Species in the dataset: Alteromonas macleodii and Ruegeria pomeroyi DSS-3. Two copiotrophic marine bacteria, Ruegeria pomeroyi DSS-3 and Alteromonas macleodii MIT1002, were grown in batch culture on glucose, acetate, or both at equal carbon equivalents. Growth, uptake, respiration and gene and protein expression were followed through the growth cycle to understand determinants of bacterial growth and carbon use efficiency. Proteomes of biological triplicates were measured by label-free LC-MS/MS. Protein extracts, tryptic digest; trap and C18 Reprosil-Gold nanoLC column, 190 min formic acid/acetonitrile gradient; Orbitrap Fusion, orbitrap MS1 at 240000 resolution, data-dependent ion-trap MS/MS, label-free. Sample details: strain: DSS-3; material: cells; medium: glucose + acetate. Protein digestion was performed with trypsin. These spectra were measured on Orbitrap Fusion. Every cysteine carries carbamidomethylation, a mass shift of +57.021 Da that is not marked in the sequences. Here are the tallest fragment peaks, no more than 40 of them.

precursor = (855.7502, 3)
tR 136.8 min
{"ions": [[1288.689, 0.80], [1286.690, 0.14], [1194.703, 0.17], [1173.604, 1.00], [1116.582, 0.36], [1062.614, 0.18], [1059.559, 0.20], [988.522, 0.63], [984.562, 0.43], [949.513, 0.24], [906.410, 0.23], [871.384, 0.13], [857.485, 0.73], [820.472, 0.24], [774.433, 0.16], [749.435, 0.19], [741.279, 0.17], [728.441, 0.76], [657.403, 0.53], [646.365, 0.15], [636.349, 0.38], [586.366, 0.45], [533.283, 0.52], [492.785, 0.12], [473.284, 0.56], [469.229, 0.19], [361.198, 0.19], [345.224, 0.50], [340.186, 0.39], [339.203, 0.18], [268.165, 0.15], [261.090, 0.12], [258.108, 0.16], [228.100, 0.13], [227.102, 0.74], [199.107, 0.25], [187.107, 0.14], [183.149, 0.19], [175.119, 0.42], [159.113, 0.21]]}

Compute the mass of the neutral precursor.
2564.229 Da, i.e. (m/z − 1.00728) × 3.

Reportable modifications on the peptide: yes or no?
Negative.

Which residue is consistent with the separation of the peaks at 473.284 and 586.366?
Spacing 113.082 -> leucine or isoleucine (L/I), residue mass 113.084.

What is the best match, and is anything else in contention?
* GNNSAENALYSGTLGGAMEAALQGLR (prob. 99%)

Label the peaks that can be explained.
y1	175.119
int(ME)	261.090
y3	345.224
y4	473.284
y5	586.366
y6	657.403
y7	728.441
b8-NH3	741.279
y8	857.485
b9	871.384
y9	988.522
y10	1059.559
y11	1116.582
y12	1173.604
y13	1286.690
Probably co-isolated: SVTSFEANPELVPEIEALYALNR (3+, m/z 854.77): b2 187.107, y5 636.349, y6 749.435, y7 820.472, y8 949.513, y11 1288.689